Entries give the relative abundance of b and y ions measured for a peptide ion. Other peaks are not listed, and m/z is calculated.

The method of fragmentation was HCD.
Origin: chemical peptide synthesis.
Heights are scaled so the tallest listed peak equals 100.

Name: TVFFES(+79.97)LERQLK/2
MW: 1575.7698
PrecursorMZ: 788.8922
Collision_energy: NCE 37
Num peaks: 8
147.113 36 y1+
201.123 100 b2+
260.197 14 y2+
348.192 30 b3+
477.244 19 y7++
544.357 21 y4+
673.399 17 y5+
786.483 17 y6+

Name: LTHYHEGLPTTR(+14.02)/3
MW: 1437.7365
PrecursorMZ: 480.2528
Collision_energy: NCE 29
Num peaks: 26
189.135 12 y1+
215.139 7 b2+
244.645 49 y4++
290.182 2 y2+
326.664 5 b5++
352.198 4 b3+
391.185 4 b6++
391.230 13 y3+
419.696 36 b7++
462.749 14 y8++
476.238 11 b8++
488.283 100 y4+
524.764 4 b9++
544.280 8 y9++
575.288 2 b10++
601.367 4 y5+
612.810 14 y10++
652.320 5 b5+
658.388 15 y6+
663.333 23 y11++
781.363 2 b6+
787.431 10 y7+
838.384 16 b7+
924.490 10 y8+
951.468 6 b8+
1087.553 4 y9+

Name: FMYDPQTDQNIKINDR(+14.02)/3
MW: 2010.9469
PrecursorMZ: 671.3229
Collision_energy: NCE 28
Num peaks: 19
189.135 4 y1+
279.116 14 b2+
418.204 2 y3+
507.788 2 y8++
531.289 3 y4+
557.206 4 b4+
565.302 2 y9++
615.826 7 y10++
659.383 4 y5+
679.855 3 y11++
728.381 100 y12++
772.468 2 y6+
785.895 21 y13++
867.426 39 y14++
886.510 2 y7+
932.947 6 y15++
1014.569 3 y8+
1129.596 3 y9+
1230.644 5 y10+

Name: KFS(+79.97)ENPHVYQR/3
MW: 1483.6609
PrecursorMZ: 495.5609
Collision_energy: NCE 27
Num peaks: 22
175.119 10 y1+
276.171 10 b2+
303.178 5 y2+
351.688 12 y5++
400.214 41 y6++
443.169 1 b3+
457.236 100 y7++
460.687 20 b7++
466.241 53 y3+
510.221 6 b8++
521.757 11 y8++
565.309 66 y4+
591.753 2 b9++
605.256 11 y9++
655.782 1 b10++
678.790 7 y10++
686.255 9 b5+
702.368 12 y5+
783.307 4 b6+
799.421 19 y6+
913.464 2 y7+
920.366 2 b7+

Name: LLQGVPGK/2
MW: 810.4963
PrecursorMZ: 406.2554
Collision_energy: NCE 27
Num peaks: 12
147.113 3 y1+
204.134 6 y2+
227.175 20 b2+
293.171 6 y6++
301.187 100 y3+
349.713 7 y7++
355.234 3 b3+
400.255 3 y4+
412.255 1 b4+
457.277 24 y5+
585.336 40 y6+
698.420 12 y7+

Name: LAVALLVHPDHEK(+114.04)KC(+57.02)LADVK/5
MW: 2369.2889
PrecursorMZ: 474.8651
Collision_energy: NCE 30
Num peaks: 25
147.113 35 y1+
185.128 67 b2+
246.181 96 y2+
284.197 10 b3+
355.234 4 b4+
361.208 6 y3+
432.245 7 y4+
518.596 6 y12+++
538.300 6 y8++
545.329 2 y5+
564.283 28 y13+++
597.305 13 y14+++
602.821 4 y9++
635.000 33 y15+++
671.351 21 y10++
672.695 29 y16+++
696.374 53 y17+++
705.360 14 y6+
728.864 5 y11++
777.391 100 y12++
833.455 6 y7+
845.920 40 y13++
895.454 25 y14++
951.996 19 y15++
1075.593 3 y8+

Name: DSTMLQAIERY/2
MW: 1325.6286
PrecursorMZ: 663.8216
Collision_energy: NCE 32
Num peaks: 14
182.081 10 y1+
203.066 8 b2+
304.114 53 b3+
338.182 32 y2+
435.154 18 b4+
467.225 35 y3+
548.238 6 b5+
580.309 40 y4+
651.346 89 y5+
747.334 3 b7+
779.405 100 y6+
892.489 69 y7+
1023.529 14 y8+
1124.577 3 y9+

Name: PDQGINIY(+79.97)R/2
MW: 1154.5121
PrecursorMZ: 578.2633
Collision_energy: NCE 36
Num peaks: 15
175.119 30 y1+
213.087 56 b2+
323.141 3 y4++
341.146 22 b3+
398.167 18 b4+
418.149 34 y2+
511.251 3 b5+
531.233 27 y3+
625.294 2 b6+
645.276 89 y4+
738.378 1 b7+
758.360 27 y5+
815.381 100 y6+
943.440 7 y7+
1058.467 57 y8+

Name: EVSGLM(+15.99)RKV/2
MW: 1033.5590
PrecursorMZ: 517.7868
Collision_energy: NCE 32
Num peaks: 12
118.086 4 y1+
229.118 27 b2+
246.181 6 y2+
360.215 14 y6++
402.282 7 y3+
403.731 69 y7++
453.266 17 y8++
459.247 19 b8++
549.318 17 y4+
662.402 8 y5+
719.423 29 y6+
806.455 100 y7+